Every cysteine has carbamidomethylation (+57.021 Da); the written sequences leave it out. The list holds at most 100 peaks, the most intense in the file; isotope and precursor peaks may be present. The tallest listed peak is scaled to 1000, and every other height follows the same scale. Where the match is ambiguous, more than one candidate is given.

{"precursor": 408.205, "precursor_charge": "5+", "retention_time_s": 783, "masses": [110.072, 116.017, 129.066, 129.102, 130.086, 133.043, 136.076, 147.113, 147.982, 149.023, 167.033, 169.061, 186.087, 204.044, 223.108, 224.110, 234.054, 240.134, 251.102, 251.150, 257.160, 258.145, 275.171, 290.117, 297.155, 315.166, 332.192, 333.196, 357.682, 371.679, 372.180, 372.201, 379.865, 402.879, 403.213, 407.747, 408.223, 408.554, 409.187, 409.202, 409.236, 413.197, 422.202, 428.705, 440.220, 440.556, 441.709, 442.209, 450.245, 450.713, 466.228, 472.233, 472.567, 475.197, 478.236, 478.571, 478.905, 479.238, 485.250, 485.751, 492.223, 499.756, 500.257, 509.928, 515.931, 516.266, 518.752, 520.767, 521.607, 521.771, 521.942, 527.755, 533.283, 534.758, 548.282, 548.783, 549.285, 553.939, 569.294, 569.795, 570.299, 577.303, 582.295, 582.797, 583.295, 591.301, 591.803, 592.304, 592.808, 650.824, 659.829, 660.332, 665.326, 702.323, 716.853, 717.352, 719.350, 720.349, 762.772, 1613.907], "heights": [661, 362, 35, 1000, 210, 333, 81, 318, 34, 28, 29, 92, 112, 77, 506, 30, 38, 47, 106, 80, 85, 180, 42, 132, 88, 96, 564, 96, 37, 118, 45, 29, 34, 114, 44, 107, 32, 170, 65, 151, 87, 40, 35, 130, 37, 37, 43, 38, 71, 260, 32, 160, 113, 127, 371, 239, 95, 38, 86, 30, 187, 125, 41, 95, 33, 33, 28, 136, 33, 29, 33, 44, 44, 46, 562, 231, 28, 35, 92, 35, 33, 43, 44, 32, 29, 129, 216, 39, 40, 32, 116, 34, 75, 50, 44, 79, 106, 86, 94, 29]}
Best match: SYKPEHTGPALHNLCGQK - near certain
Modified residues: only the fixed ones
Chemical formula: C88H137N27O27S
Monoisotopic mass: 2035.9898 Da
Explained intensity: 65%
Bonds covered: 13 of 17
Protein match: Highly divergent homeobox (HDX, Q7Z353)
Location: 230-247
Species: Homo sapiens
Precursor neutral mass: 2035.989 Da
Identified fragments: H immonium = 110.072, y1-18 = 129.102, y1-17 = 130.086, C(cam) immonium = 133.043, Y immonium = 136.076, y1 = 147.113, int(GQ) = 186.087, a2 = 223.108, a2 M+1 = 224.110, b2 = 251.102, int(LH) = 251.150, y2-18 = 257.160, y2-17 = 258.145, y2 = 275.171, y3-17 = 315.166, y3 = 332.192, y3 M+1 = 333.196, b6^2 = 371.679, b6^2 M+1 = 372.180, y10^3 = 379.865, b7-18^2 = 413.197, b7^2 = 422.202, y7^2 = 428.705, b12^3 = 440.220, b12^3 M+1 = 440.556, b8-18^2 = 441.709, b8-18^2 M+1 = 442.209, b8^2 = 450.713, y4-17 = 475.197, b13^3 = 478.236, b13^3 M+1 = 478.571, b13^3 M+2 = 478.905, b13^3 M+3 = 479.238, y8^2 = 485.250, y8^2 M+1 = 485.751, y4 = 492.223, b14^3 = 515.931, b14^3 M+1 = 516.266, y9^2 = 520.767, int(PALHN) = 533.283, b10^2 = 534.758, y10^2 = 569.294, y10^2 M+1 = 569.795, y10^2 M+2 = 570.299, b11-18^2 = 582.295, b11-18^2 M+1 = 582.797, b11-18^2 M+2 = 583.295, b11^2 = 591.301, b12-18^2 = 650.824, b12^2 = 659.829, b12^2 M+1 = 660.332, y6-17 = 702.323, b13^2 = 716.853, y6 = 719.350, y6 M+1 = 720.349

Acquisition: The biological material was derived from Homo sapiens. The protease here was trypsin. Frag. method: HCD.